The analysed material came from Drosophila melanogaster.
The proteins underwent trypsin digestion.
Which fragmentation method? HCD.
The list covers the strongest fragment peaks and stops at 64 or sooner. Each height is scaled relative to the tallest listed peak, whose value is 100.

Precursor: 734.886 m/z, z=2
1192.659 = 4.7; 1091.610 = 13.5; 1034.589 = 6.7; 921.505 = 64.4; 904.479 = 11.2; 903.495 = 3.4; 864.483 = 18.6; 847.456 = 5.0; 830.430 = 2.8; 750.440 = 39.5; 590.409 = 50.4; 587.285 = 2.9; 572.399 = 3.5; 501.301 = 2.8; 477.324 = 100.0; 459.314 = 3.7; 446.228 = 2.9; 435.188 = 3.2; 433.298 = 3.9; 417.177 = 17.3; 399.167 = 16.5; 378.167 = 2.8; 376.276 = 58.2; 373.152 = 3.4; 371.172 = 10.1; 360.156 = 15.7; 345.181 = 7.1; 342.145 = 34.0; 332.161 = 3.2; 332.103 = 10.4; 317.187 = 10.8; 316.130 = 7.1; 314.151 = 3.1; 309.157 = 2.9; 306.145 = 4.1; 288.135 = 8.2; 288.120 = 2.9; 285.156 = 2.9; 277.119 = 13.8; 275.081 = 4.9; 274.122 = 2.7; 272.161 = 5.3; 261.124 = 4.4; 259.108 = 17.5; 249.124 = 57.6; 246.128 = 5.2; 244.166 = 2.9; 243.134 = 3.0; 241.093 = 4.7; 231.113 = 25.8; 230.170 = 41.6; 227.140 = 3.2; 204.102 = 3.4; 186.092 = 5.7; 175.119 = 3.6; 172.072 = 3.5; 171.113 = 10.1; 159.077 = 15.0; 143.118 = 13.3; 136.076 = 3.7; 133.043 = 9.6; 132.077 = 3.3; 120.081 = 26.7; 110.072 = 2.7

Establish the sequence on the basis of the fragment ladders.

The precursor, m/z 734.886 with charge state 2+, has neutral mass 1467.757 Da.

Stepping through the y ions from the C-terminus, beginning from water plus a proton (19.018):
y1 376.276: +357.258 = K(+229.16)
y2 477.324: +101.048 = T
y3 590.409: +113.085 = L/I
y4 750.440: +160.031 = C(+57.02)
y5 864.483: +114.043 = N
y6 921.505: +57.022 = G
y7 1034.589: +113.084 = L/I
y8 1091.610: +57.021 = G
y9 1192.659: +101.049 = T
How far from the last y ion to MH+? 276.11 = possibly E + F (order not shown)

b series (read from the N-terminus; start 1.007, a proton):
b2 277.119: +276.112 = possibly E + F (order not shown)
b3 378.167: +101.048 = T
b4 435.188: +57.021 = G

Combined: [276.112]TGLGNC(cam)LTK(tmt). These steps give only the mass of each gap. Each L may be isoleucine.

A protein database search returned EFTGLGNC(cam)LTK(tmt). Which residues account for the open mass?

Gap 276.112 -> EF (276.111)
Calculated mass 1467.759 Da; observed 1467.757 Da.

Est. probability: 99%
Fragment ions: 376.276 y1 | 477.324 y2 | 590.409 y3 | 750.440 y4 | 864.483 y5 | 921.505 y6 | 1034.589 y7 | 1091.610 y8 | 1192.659 y9 | 277.119 b2 | 378.167 b3 | 435.188 b4 | 459.314 y2-H2O | 572.399 y3-H2O | 847.456 y5-NH3 | 903.495 y6-H2O | 904.479 y6-NH3 | 259.108 b2-H2O | 360.156 b3-H2O | 417.177 b4-H2O | 587.285 b6-H2O | 249.124 a2 | 143.118 GL-CO internal | 159.077 TG internal | 171.113 GL internal | 172.072 GN internal | 246.128 C(cam)L-CO internal | 272.161 TGL internal | 274.122 C(cam)L internal | 275.081 NC(cam) internal | 285.156 LGN internal | 288.135 FTG-H2O internal | 306.145 FTG internal | 332.103 GNC(cam) internal | 120.081 imm F | 133.043 imm C(cam) | 230.170 cleaved tag